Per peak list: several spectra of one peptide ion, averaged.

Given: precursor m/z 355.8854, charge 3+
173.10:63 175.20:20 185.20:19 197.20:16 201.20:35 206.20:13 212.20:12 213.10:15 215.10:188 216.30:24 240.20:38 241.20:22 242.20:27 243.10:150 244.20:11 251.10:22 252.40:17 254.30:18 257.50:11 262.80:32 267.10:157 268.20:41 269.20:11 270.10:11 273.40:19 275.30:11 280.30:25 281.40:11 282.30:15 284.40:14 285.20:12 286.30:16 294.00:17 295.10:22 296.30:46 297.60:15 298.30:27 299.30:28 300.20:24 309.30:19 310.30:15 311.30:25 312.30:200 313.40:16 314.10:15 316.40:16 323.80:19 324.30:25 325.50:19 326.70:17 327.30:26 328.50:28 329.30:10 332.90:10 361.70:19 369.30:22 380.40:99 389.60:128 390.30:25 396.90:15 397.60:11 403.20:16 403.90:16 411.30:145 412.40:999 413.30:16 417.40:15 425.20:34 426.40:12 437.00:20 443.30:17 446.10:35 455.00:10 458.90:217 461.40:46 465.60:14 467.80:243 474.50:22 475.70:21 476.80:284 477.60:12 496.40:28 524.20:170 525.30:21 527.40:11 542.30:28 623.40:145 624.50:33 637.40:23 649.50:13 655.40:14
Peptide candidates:
1. IETVVLVHR [99%]
Calculated monoisotopic mass: 1064.6342 Da
Cleavages seen: 6 of 8
Residues the ladder does not order: T3-V4, V7-H8
Peak annotations: 412.40 = y_7^2+, 476.80 = y_8^2+, 467.80 = y_8-H2O^2+, 312.30 = y_2 or y_5^2+, 215.10 = a_2, 524.20 = y_4, 243.10 = b_2, 411.30 = y_3, 623.40 = y_5, 624.50 = y_5 13C, 542.30 = b_5, 525.30 = y_4 13C, 175.20 = y_1

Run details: Organism(s): Escherichia coli. Fragmented using CID. Fragment masses are of low resolution, good to about 0.5 m/z.